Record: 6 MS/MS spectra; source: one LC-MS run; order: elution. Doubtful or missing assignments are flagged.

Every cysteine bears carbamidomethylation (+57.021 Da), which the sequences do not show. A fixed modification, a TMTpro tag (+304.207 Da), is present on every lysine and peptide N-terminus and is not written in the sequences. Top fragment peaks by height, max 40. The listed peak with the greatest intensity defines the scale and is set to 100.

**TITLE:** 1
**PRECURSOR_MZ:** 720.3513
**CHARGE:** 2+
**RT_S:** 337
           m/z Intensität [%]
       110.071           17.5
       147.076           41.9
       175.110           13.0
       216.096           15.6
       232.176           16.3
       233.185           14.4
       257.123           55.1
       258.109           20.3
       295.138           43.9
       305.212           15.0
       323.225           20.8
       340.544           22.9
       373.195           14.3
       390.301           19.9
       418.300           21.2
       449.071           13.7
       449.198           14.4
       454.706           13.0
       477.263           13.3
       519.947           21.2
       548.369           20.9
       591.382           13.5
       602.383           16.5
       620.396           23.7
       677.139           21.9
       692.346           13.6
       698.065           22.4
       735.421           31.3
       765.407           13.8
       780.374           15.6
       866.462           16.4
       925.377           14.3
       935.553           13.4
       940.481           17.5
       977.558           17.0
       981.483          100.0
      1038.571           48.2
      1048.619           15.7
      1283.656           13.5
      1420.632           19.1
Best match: LTTDMDPSQQ, 0.99
Assignments:
ion	m/z
y_1	147.08
y_2-H2O	257.12
y_2-NH3	258.11
a_1	390.30
b_1	418.30
b_3-H2O	602.38
b_3	620.40
b_4	735.42
b_5	866.46
b_6	981.48

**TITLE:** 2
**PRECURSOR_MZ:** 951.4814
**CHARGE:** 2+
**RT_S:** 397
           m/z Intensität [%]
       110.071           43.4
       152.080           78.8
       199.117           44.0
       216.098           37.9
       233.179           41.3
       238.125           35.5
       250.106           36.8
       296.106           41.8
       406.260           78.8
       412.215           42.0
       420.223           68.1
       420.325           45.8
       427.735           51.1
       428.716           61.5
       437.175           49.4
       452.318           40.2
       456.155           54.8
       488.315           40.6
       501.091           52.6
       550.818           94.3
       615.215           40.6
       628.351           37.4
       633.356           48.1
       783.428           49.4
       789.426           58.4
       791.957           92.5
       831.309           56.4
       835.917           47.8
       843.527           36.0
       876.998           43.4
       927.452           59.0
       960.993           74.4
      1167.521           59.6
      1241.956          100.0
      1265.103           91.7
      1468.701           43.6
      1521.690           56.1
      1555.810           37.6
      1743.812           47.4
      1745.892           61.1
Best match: EMGYAATEQEISLR, 0.60
Assignments:
ion	m/z
a_1	406.26
y_4	488.32
b_6	927.45
y_13	1468.70

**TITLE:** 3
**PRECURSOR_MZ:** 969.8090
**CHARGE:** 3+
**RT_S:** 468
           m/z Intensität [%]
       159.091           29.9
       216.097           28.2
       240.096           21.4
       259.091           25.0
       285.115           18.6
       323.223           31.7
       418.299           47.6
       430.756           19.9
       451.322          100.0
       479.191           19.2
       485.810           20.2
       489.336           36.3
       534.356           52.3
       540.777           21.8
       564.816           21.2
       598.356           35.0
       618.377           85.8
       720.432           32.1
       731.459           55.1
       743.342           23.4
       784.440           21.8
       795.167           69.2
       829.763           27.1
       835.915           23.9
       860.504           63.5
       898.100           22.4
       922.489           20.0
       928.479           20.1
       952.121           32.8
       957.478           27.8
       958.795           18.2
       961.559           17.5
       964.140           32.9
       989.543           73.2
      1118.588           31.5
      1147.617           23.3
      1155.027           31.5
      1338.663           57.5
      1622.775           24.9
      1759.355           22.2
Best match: IAELEEEQSQGSTTNSDWM[+15.9949]K, 0.99
Assignments:
ion	m/z
immonium W	159.09
internal-QS	216.10
internal-EE	259.09
b_1	418.30
y_1	451.32
b_2	489.34
y_2-CH4SO	534.36
y_2	598.36
b_3	618.38
y_3-CH4SO	720.43
b_4	731.46
y_3	784.44
b_5	860.50
a_6	961.56
precursor-NH3+++	964.14
b_6	989.54
b_7	1118.59

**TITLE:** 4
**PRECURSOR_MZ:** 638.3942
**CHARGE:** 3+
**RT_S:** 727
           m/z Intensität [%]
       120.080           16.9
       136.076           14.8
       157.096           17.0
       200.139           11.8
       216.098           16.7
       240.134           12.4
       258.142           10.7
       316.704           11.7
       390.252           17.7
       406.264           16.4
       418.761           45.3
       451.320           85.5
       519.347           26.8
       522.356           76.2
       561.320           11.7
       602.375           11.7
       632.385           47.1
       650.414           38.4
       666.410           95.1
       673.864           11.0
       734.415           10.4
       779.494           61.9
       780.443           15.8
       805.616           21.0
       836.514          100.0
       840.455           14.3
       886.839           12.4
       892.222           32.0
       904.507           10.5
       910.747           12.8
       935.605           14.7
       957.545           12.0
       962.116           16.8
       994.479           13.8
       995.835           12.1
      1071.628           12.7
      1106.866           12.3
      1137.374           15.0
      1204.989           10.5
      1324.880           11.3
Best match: TLFLGVTNLQAK, 0.99
Assignments:
ion	m/z
immonium F	120.08
internal-GV	157.10
internal-TN	216.10
internal-GVT-H2O	240.13
internal-GVT	258.14
b_1	406.26
y_1	451.32
b_2	519.35
y_2	522.36
precursor-H2O+++	632.39
y_3	650.41
b_3	666.41
b_4	779.49
b_5	836.51
b_6	935.61

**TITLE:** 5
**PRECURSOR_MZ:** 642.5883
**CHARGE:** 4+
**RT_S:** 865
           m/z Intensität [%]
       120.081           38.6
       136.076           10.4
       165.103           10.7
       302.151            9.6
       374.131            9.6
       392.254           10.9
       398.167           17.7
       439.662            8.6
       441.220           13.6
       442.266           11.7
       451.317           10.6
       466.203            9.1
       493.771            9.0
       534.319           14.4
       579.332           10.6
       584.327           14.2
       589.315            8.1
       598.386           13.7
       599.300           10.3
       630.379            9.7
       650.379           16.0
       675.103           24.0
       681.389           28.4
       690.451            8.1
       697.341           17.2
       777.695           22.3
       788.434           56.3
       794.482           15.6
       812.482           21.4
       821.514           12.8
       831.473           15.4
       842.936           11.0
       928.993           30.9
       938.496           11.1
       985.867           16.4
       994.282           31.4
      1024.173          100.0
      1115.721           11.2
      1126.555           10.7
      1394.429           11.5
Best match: TQFLMAVFQATSQIQQHER, 0.90
Assignments:
ion	m/z
immonium F	120.08
internal-MAV	302.15
y_3	441.22
b_2	534.32
y_10++	599.30
b_3	681.39
y_5	697.34
b_4	794.48
y_7	938.50
y_9	1126.56

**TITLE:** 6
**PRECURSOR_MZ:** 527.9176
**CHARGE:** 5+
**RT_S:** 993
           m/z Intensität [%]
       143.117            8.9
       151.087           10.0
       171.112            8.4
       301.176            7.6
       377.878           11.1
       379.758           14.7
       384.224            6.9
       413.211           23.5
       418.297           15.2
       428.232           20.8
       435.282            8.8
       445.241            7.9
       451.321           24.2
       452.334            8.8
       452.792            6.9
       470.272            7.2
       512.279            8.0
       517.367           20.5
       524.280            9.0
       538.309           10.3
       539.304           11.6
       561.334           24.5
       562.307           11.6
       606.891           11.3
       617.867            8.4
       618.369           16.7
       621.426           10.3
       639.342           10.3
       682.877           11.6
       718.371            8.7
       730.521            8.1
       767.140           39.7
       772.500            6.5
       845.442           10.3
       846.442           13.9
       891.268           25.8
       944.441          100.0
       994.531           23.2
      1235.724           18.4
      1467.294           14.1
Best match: LVQIEYALAAVAGGAPSVGIK, 0.90
Assignments:
ion	m/z
b_1	418.30
y_1	451.32
y_6++	452.79
b_2	517.37
y_3	621.43

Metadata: The biological material was derived from Homo sapiens. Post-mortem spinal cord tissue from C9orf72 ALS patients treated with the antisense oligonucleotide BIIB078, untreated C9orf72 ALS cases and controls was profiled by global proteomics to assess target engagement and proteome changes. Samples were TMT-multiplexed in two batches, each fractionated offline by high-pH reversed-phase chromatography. Digestion of the proteins employed trypsin. Fragmentation: HCD; instrument: Orbitrap Astral.